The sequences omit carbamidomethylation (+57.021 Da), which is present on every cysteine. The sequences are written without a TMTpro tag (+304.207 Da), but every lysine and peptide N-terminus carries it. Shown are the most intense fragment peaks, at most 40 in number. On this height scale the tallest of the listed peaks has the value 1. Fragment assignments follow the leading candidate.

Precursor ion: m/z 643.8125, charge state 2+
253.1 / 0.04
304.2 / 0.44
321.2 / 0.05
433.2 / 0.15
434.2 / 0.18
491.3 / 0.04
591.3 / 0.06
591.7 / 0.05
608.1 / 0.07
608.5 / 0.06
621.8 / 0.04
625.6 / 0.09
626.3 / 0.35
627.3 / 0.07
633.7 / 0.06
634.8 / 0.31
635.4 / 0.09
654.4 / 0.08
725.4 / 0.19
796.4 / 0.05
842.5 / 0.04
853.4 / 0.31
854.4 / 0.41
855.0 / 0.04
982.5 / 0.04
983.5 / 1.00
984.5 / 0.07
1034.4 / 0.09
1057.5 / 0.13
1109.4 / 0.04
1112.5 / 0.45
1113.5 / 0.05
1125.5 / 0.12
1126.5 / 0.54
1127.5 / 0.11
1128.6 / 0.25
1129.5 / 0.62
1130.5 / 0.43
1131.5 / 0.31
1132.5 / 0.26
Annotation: 304.2 -> y(2) +ER; 433.2 -> y(3) +E; 796.4 -> y(6) +YAE; 853.4 -> y(7) +G; 434.2 -> b(1) +E; 491.3 -> b(2) +G; 654.4 -> b(3) +Y; 725.4 -> b(4) +A; 854.4 -> b(5) +E; 983.5 -> b(6) +E; 1112.5 -> b(7) +E; 626.3 -> a(3); 634.8 -> parent-H2O++; 984.5 -> b(6) 13C; 1113.5 -> b(7) 13C
Candidate sequences:
#1 EGYAEEER - 0.99
PTMs: only the fixed ones | Chemical formula: C48[13C]7H84N12[15N]2O21 | Monoisotopic mass: 1285.6111 Da | Mass error: -0.5 ppm | Matched intensity: 52% | Bond coverage: 7 of 7 | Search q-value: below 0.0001 | Organism: Streptomyces formicae | Observed mass: 1285.610 Da | Residues whose order the peaks leave open: none

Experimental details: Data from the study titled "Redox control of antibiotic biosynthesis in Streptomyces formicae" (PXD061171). Sample origin: Streptomyces formicae. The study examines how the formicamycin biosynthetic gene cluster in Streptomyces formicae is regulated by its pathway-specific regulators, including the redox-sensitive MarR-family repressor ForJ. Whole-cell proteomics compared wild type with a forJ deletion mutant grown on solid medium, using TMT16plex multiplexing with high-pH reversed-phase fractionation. Recorded for this sample: material: whole-cell biomass; medium: SFM agar; time: 5 days growth. The proteins were cleaved with trypsin. Acquisition: CID on Orbitrap Eclipse. Low-resolution MS/MS; allow 0.5 m/z on fragment masses.